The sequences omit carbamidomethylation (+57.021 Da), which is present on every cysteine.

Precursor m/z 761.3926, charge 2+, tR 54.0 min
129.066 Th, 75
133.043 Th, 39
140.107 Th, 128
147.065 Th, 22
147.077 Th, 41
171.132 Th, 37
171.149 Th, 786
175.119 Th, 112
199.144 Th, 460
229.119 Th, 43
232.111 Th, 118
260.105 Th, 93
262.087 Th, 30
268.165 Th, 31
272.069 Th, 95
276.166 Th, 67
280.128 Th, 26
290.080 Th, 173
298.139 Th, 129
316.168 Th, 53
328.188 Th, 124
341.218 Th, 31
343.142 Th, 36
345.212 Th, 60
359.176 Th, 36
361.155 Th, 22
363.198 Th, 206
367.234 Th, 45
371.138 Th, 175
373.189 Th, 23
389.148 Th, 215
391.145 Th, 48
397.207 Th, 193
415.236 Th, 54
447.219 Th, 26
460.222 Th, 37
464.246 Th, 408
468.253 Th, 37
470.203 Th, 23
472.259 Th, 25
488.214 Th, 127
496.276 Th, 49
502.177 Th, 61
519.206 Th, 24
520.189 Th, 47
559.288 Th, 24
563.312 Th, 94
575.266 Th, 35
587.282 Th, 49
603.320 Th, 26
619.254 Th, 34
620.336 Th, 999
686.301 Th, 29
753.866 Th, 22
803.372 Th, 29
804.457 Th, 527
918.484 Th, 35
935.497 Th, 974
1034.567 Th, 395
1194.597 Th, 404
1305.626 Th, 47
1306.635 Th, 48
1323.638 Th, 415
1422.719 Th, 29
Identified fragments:
* 175.119 = y1
* 276.166 = y2
* 363.198 = y3
* 464.246 = y4
* 563.312 = y5
* 620.336 = y6
* 804.457 = y7
* 935.497 = y8
* 468.253 = y8^2+
* 1034.567 = y9
* 1194.597 = y10
* 1323.638 = y11
* 1422.719 = y12
* 199.144 = b2
* 328.188 = b3
* 488.214 = b4
* 587.282 = b5
* 447.219 = y4-NH3
* 1305.626 = y11-H2O
* 470.203 = b4-H2O
* 171.149 = a2
* 460.222 = a4
* 559.288 = a5
* 229.119 = internal VE
* 232.111 = internal CV-CO
* 260.105 = internal CV
* 262.087 = internal EC-CO
* 272.069 = internal EC-H2O
* 290.080 = internal EC
* 316.168 = internal MK(+56.03)
* 341.218 = internal K(+56.03)GV
* 371.138 = internal VEC-H2O
* 373.189 = internal MK(+56.03)G
* 389.148 = internal VEC
* 391.145 = internal CVM
* 415.236 = internal VMK(+56.03)
* 472.259 = internal VMK(+56.03)G
* 520.189 = internal ECVM
* 575.266 = internal CVMK(+56.03)
* 133.043 = imm C(cam)
* 1306.635 = y11-H2O 13C
Rank 1: VVECVMK(+56.03)GVTSTR
How sure: 90%
Competing matches: -
Mods: propionylation on K7
Formula: C63H112N18O21S2
Calculated monoisotopic mass: 1520.7691 Da
Error: +1.0 ppm
Cleavages seen: 12 of 12
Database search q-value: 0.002
Protein match: Fatty acid-binding protein, adipocyte (Fabp4, P04117)
Termini: one end was not made by the enzyme
Residues whose order the peaks leave open: none

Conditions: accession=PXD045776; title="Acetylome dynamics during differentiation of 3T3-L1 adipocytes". organism=Mus musculus. Sample details: strain: 3T3-L1; material: differentiating adipocyte cells; extract: acetyl-lysine peptide immunoaffinity enrichment. Digested with trypsin. What were the spectra measured on? Q Exactive HF.